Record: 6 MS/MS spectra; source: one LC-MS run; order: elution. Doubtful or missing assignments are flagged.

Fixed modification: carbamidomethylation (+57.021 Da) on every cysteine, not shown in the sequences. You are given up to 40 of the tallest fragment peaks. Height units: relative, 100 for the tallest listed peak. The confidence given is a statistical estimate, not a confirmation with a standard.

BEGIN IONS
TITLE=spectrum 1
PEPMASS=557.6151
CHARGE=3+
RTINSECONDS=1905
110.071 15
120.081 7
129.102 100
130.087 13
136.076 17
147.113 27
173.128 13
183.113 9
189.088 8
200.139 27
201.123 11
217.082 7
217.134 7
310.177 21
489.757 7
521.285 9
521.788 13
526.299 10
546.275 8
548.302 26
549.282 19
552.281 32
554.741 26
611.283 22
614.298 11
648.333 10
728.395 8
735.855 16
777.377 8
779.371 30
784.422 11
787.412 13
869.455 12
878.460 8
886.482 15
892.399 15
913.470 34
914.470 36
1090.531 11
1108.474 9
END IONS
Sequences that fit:
1. LSAATHGLDEEAESLK 90%
Molecular formula: C70H115N19O28 | Monoisotopic mass: 1669.8159 Da | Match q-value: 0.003 | From protein: Coatomer subunit alpha (Copa, Q8CIE6) | Location: 760-775 | Neutral mass: 1669.823 Da | Peptide ends: one end was not made by the enzyme
Identified fragments: H immonium = 110.07 | y1-H2O = 129.10 | y1-NH3 = 130.09 | y1 = 147.11 | a2 = 173.13 | b2-H2O = 183.11 | b2 = 201.12 | y11 2+ = 614.30 | y14 2+ = 735.86 | y15 2+ = 779.37 | y10 = 1090.53

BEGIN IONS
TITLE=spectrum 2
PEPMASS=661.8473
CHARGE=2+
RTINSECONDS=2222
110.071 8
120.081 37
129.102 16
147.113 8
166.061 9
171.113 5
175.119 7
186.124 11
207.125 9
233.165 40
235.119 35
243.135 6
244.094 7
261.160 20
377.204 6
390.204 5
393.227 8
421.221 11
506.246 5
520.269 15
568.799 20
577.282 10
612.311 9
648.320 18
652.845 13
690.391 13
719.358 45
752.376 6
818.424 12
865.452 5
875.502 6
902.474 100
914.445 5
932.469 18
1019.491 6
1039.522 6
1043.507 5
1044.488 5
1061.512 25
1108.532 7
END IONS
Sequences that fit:
1. VSPHPDAFPSLR 99%
Molecular formula: C60H91N17O17 | Monoisotopic mass: 1321.6779 Da | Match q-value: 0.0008 | From protein: Valine--tRNA ligase (Vars1, Q9Z1Q9) | Location: 6-17 | Neutral mass: 1321.680 Da | Peptide ends: one end was not made by the enzyme
Identified fragments: H immonium = 110.07 | F immonium = 120.08 | y1 = 175.12 | int(PH-CO) = 207.13 | int(PH) = 235.12 | a4 = 393.23 | b4 = 421.22 | y9 2+ = 520.27 | y10 2+ = 568.80 | y11 2+ = 612.31 | p-H2O 2+ = 652.85 | y6 = 690.39 | y8 = 902.47 | y9 = 1039.52

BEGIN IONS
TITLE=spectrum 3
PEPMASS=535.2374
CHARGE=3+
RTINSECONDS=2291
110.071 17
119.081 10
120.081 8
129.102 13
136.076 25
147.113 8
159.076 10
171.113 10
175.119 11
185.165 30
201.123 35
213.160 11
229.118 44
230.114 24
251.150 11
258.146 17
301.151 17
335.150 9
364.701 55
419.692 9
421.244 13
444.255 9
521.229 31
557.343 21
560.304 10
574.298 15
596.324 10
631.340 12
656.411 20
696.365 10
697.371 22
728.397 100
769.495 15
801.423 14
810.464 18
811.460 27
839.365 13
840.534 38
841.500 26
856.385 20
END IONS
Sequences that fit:
1. HLLEED[Dehydrated]GGSYWCR 15%
2. HLLEEDGGS[Dehydrated]YWCR 10%
3. HLLE[Dehydrated]EDGGSYWCR 5%
4. HLLEE[Dehydrated]DGGSYWCR 5%
Too few site-determining ions to place the modification firmly.
Neutral mass: 1602.690 Da
Identified fragments under the best match: H immonium = 110.07 | Y immonium = 136.08 | y1 = 175.12 | b2 = 251.15 | y2 = 335.15 | y3 = 521.23

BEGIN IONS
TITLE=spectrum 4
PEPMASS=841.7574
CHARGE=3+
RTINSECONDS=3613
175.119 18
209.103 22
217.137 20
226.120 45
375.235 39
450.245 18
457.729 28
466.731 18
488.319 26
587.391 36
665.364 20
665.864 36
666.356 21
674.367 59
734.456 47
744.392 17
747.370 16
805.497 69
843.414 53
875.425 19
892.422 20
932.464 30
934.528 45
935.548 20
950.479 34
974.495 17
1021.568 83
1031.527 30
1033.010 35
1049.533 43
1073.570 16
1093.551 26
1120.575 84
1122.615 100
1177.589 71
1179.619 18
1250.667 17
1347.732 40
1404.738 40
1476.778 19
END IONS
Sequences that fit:
1. KN[Deamidated]GNHVANSPVSIMVVQSEIGDAR 35%
2. KNGNHVAN[Deamidated]SPVSIMVVQSEIGDAR 25%
3. KNGN[Deamidated]HVANSPVSIMVVQSEIGDAR 25%
Too few site-determining ions to place the modification firmly.
Neutral mass: 2522.250 Da
Identified fragments under the best match: y1 = 175.12 | b2-H2O = 226.12 | y7 = 747.37 | y8 = 875.43 | b18 2+ = 932.46 | y9 = 974.50 | y10 = 1073.57 | y13 = 1404.74

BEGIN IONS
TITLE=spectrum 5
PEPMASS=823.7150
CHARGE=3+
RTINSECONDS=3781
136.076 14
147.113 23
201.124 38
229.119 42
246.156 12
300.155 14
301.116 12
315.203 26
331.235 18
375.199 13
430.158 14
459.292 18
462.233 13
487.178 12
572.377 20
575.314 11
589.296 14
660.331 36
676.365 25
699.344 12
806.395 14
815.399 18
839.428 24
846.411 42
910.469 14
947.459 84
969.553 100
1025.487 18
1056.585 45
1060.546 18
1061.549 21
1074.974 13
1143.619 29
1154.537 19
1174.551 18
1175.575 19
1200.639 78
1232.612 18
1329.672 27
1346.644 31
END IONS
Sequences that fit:
1. ALSNPTAQAECTAEDAYTLTEGR 90%
Molecular formula: C101H161N29O41S | Monoisotopic mass: 2468.1125 Da | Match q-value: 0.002 | From protein: NAD-dependent malic enzyme, mitochondrial (Me2, Q99KE1) | Location: 418-440 | Neutral mass: 2468.123 Da | Peptide ends: one end was not made by the enzyme
Identified fragments: Y immonium = 136.08 | y4 = 462.23 | y5 = 575.31 | y6 = 676.37 | y7 = 839.43 | y8 = 910.47 | y9 = 1025.49 | y10 = 1154.54

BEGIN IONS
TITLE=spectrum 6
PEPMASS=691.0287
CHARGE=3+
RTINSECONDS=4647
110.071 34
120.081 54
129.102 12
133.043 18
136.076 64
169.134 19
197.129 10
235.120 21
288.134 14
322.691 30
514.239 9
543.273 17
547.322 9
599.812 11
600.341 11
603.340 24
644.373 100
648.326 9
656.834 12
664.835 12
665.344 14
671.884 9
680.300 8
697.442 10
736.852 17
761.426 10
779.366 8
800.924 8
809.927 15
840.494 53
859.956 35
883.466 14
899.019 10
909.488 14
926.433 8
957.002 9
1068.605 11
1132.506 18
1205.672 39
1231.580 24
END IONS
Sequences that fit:
1. ASFFGENHLEVPVPSALTR 90%
Molecular formula: C94H143N25O28 | Monoisotopic mass: 2070.0534 Da | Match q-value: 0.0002 | From protein: Chondroitin sulfate proteoglycan 4 (Cspg4, Q8VHY0) | Location: 30-48 | Neutral mass: 2070.064 Da | Peptide ends: one end was not made by the enzyme
Identified fragments: H immonium = 110.07 | F immonium = 120.08 | int(VP-CO) = 169.13 | int(VP) = 197.13 | b3-H2O = 288.13 | y6 2+ = 322.69 | y5 = 547.32 | y6 = 644.37 | y15-H2O 2+ = 800.92 | y15 2+ = 809.93 | y8 = 840.49 | y16 2+ = 883.47 | y17 2+ = 957.00 | y10 = 1068.61 | b10 = 1132.51 | b11 = 1231.58

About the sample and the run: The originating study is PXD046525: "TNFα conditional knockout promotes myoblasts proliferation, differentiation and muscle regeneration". The sample derives from Mus musculus. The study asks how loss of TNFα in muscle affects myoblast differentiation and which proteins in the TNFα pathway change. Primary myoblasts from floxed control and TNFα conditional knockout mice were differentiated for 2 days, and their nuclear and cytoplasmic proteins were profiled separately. Nuclear/cytoplasmic protein kit extraction, sonication, acetone precipitation, trypsin digestion, DTT/IAA; nanoLC (EASY-nLC 1200, 25 cm C18, 90 min gradient) on Orbitrap Exploris 480 with FAIMS (-45/-65 V), DDA top-25 HCD. Experimental condition: material: primary myoblasts; genotype: floxed control (Tnf flox); time: 2 days differentiation; extract: cytoplasmic protein fraction. Digestion of the proteins employed trypsin. Spectra from Orbitrap Exploris 480, fragmentation method HCD.